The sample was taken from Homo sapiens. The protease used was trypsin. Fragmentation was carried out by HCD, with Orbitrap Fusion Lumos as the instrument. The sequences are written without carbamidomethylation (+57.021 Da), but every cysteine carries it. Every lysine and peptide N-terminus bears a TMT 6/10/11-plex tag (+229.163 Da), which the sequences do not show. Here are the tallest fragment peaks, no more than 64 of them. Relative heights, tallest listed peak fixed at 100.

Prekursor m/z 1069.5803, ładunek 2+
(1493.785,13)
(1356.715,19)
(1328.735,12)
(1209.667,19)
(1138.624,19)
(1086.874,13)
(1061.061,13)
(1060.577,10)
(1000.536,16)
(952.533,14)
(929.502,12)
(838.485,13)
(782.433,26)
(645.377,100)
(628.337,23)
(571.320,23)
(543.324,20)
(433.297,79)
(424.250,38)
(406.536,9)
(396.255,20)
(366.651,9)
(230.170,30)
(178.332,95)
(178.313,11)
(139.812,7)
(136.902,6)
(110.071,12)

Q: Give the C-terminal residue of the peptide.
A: Residue: lysine (K).

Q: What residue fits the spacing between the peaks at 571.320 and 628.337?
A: gap=57.017; residue=glycine (G); residue mass=57.021

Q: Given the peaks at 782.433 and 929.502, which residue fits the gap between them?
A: The observed gap, 147.069, agrees with the residue mass of phenylalanine (F), 147.068.

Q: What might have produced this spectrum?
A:
#1 GHFGPINSVAFHPDGK, probability 99%

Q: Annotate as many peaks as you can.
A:
110.071: immonium H
230.170: cleaved tag
396.255: a2
424.250: b2
433.297: y2
543.324: a3
571.320: b3
628.337: b4
645.377: y4
782.433: y5
838.485: b6
929.502: y6
952.533: b7
1000.536: y7
1060.577: p-H2O^2+
1061.061: p-NH3^2+
1138.624: b9
1209.667: b10
1328.735: a11
1356.715: b11
1493.785: b12

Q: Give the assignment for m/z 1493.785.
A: m/z 1493.785 represents b12, namely the first 12 residues (GHFGPINSVAFH), charge 1+.

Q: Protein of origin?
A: Eukaryotic translation initiation factor 3 subunit I (EIF3I, Q13347), residues 283 to 298.

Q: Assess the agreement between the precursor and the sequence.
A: The deviation from the calculated m/z of 1069.5810 is -0.7 ppm.

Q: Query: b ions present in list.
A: b2, b3, b4, b6, b7, b9, b10, b11 and b12.